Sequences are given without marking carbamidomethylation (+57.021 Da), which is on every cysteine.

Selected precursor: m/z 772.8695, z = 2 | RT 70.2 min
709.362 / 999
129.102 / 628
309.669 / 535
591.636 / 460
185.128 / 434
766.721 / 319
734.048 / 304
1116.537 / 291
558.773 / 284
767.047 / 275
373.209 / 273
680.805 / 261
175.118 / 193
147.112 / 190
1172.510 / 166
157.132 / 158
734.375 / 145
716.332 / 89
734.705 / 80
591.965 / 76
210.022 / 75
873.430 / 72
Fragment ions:
y1-H2O 129.102
b2 185.128
y9 1116.537
y9^2 558.773
y3 373.209
y11^2 680.805
y1 147.112
a2 157.132
y12^2 716.332
y7 873.430
Peptide: LAEDGWNTREPEK [almost certain]
Chemical formula: C66H101N19O24; Calculated mass: 1543.7267 Da; Matched intensity: 43%; Bond coverage: 6 of 12; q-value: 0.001; Precursor neutral mass: 1543.724 Da; Residues the ladder does not order: E3-D4, G5-W6, N7-E10, P11-E12

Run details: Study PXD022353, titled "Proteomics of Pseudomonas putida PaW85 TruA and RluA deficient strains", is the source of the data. Sample origin: Pseudomonas putida KT2440. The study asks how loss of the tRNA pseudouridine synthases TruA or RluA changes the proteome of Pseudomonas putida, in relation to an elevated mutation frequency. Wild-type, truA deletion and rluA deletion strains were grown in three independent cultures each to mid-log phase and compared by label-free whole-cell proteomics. Conditions of this sample: strain: PaW85 (KT2440 isogenic); material: whole cells; genotype: wild type; medium: M9 glucose + casamino acids; time: mid-log phase. enzyme=trypsin. These spectra were measured on LTQ Orbitrap XL.